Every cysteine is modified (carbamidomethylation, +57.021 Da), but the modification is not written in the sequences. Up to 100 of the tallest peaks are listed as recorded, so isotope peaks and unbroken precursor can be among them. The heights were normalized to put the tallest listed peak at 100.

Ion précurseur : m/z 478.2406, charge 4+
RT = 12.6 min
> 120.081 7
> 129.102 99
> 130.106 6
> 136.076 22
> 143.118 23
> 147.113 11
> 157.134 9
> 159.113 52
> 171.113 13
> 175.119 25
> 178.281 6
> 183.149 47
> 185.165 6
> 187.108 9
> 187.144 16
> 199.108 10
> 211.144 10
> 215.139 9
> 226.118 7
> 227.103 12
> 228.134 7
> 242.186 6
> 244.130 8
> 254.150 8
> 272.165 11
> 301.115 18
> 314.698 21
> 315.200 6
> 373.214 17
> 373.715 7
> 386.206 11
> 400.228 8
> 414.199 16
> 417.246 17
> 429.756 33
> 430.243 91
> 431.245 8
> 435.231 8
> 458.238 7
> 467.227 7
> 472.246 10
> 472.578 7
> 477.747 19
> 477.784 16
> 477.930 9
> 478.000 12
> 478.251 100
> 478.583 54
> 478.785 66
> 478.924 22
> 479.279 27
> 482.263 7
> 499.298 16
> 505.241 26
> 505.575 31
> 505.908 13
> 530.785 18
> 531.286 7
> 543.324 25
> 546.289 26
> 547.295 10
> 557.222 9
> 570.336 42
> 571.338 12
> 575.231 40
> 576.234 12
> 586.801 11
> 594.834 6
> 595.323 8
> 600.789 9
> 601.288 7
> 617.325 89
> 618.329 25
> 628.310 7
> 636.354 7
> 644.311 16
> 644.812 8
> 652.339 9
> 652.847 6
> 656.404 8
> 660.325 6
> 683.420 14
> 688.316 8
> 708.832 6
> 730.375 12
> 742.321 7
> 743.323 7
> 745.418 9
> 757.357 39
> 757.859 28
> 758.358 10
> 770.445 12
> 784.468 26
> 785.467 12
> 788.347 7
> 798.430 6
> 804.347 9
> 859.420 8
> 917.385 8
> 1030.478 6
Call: SVPIPEKEIECTQHSR
Probability correct: 0.99
Molecular formula: C80H132N24O28S
Intensity explained: 17%
Cleavages seen: 9 of 15
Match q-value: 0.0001
From protein: Serine/threonine-protein kinase 31 (Stk31, Q99MW1)
Species: Mus musculus
Observed mass: 1908.933 Da
Residues the ladder does not order: S1-V2, P3-I4, K7-E8, T12-S15
Labelled peaks:
175.12 → y1
628.31 → y5
788.35 → y6
917.39 → y7
1030.48 → y8
644.31 → y10^2
708.83 → y11^2
757.36 → y12^2
505.24 → y12^3
187.11 → b2
859.42 → b15-H2O^2
159.11 → a2
505.58 → y12^3 13C
505.91 → y12^3 13C2
644.81 → y10^2 13C
757.86 → y12^2 13C
758.36 → y12^2 13C2
Probable second peptide in the scan: ADNLIPGTR [z=2] - b3 301.12, b4 414.20, y4 430.24, y5 543.32

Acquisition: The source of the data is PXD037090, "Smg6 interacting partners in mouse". Organism: Mus musculus. Proteins were subjected to digestion with trypsin. Setup: LTQ Orbitrap Elite, HCD.